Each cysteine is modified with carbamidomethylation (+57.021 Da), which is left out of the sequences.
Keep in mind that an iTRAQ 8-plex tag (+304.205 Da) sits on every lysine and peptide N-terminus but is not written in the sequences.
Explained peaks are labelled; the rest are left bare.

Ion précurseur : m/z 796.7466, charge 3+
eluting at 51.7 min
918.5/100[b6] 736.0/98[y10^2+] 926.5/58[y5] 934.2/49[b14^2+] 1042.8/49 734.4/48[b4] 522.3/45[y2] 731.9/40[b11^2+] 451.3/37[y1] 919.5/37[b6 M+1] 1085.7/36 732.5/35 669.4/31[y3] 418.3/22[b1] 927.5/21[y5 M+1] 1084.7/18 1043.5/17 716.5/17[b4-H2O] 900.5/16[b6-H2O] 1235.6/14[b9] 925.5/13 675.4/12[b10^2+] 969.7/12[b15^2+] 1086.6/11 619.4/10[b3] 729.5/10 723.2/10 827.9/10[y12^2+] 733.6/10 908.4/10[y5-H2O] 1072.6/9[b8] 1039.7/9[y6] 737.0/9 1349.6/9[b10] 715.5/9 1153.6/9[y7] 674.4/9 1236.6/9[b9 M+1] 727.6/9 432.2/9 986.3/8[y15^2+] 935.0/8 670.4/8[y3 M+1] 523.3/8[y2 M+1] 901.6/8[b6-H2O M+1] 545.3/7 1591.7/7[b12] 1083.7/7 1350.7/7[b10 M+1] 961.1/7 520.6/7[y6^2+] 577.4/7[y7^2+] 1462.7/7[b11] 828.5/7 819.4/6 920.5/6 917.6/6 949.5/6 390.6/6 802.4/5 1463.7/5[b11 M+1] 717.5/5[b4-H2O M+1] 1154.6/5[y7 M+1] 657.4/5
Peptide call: ISNDPSPGYNIEQM[Oxidation]AK 99%
Chemical formula: C89[13C]14H166N26[15N]2O34S | Precursor error: -3.0 ppm | Bond coverage: 12 of 15 | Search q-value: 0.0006 | Precursor neutral mass: 2387.218 Da | Residues the ladder does not order: S2-N3, P5-S6, P7-G8

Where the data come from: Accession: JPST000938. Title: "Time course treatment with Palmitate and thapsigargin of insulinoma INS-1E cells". The sample originates from Rattus rattus. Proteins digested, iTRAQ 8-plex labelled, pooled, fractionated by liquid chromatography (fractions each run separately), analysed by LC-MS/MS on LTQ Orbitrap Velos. The sample: material: INS-1E insulinoma cells; strain: INS-1E. Cleavage enzyme: trypsin. The mass spectrometer used was LTQ Orbitrap Velos, with CID as the fragmentation method. Expect fragment mass errors of up to 0.5 m/z.